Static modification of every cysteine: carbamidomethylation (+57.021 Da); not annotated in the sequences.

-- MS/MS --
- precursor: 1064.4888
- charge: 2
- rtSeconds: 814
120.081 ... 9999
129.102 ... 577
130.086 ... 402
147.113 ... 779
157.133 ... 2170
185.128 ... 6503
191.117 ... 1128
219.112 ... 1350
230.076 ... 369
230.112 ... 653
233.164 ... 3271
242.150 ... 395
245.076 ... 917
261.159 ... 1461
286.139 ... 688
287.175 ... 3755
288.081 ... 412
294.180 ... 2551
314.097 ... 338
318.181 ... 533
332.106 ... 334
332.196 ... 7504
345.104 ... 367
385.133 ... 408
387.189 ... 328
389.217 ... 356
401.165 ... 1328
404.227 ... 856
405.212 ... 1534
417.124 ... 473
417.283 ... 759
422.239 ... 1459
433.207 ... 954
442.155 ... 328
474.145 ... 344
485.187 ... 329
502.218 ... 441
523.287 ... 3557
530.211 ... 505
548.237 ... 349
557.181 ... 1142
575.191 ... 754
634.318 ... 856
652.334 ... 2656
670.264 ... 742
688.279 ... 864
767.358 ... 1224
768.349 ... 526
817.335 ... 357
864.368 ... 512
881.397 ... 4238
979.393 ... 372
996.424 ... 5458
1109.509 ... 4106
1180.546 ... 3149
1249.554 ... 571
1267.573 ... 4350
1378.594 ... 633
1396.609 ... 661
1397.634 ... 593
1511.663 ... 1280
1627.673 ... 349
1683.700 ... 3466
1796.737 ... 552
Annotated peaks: 120.081 (imm F); 129.102 (y1-H2O); 130.086 (y1-NH3); 147.113 (y1); 157.133 (a2); 185.128 (b2); 191.117 (internal-AF-CO); 219.112 (internal-AF); 230.076 (internal-DN); 230.112 (internal-TQ); 233.164 (internal-FL-CO); 245.076 (internal-DE); 261.159 (internal-FL); 286.139 (internal-LGD); 288.081 (internal-GDD); 294.180 (y2); 314.097 (internal-DES-H2O); 318.181 (internal-FLG); 332.106 (internal-DES); 332.196 (b3); 345.104 (internal-DND); 387.189 (internal-SALD); 389.217 (internal-AFLG); 401.165 (internal-LGDD); 404.227 (y3-H2O); 405.212 (y3-NH3); 417.124 (internal-GDDE); 422.239 (y3); 433.207 (internal-FLGD); 474.145 (internal-DNDE); 523.287 (y4); 634.318 (y5-H2O); 652.334 (y5); 767.358 (y6); 864.368 (y7-NH3); 881.397 (y7); 979.393 (y8-NH3); 996.424 (y8); 1109.509 (y9); 1180.546 (y10); 1267.573 (y11); 1396.609 (y12); 1683.700 (y15)
Interpretation: IAFLGDDESALDNDETQFK, probability 0.99
Mods: none | Calculated mass: 2126.9644 Da | Share of listed intensity explained: 84% | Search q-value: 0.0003 | Measured neutral mass: 2126.963 Da | Order not fixed by the main ion series: I1-A2, G5-D7

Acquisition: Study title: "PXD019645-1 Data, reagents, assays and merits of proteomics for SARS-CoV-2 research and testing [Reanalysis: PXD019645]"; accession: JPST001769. Enzymatic digestion was performed using trypsin. Source instrument: Orbitrap Fusion Lumos.